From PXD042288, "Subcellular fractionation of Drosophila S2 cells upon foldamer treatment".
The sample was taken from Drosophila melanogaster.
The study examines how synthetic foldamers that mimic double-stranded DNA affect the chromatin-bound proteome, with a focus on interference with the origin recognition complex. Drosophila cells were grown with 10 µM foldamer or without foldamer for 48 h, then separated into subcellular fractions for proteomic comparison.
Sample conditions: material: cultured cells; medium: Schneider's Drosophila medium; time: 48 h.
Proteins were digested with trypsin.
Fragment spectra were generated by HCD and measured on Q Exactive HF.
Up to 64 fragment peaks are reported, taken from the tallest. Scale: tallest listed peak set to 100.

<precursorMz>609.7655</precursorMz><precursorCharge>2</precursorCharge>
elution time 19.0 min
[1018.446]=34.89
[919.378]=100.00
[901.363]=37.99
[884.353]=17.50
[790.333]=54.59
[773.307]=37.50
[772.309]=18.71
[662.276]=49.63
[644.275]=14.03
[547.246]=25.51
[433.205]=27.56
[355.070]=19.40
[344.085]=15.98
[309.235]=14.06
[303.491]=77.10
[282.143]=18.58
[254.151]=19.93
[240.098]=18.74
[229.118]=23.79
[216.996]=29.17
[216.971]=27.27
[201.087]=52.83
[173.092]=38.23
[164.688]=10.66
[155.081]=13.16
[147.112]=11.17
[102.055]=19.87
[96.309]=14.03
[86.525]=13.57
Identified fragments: y1 (147.112) | y4 (433.205) | y5 (547.246) | y6 (662.276) | y7 (790.333) | y8 (919.378) | y9 (1018.446) | b2 (201.087) | y7-NH3 (773.307) | y8-H2O (901.363) | b3-H2O (282.143) | a1 (102.055) | a2 (173.092) | internal-VE (229.118)
Best match: EAVEQDNGNDK
Certainty: 0.99
Calculated monoisotopic mass: 1217.5160 Da
Mass error: +0.3 ppm
Backbone bonds with an ion: 7 of 10
From protein: Heat shock protein 23 (Hsp23, P02516)
Position in protein: 176-186
Organism: Drosophila melanogaster
Neutral mass: 1217.516 Da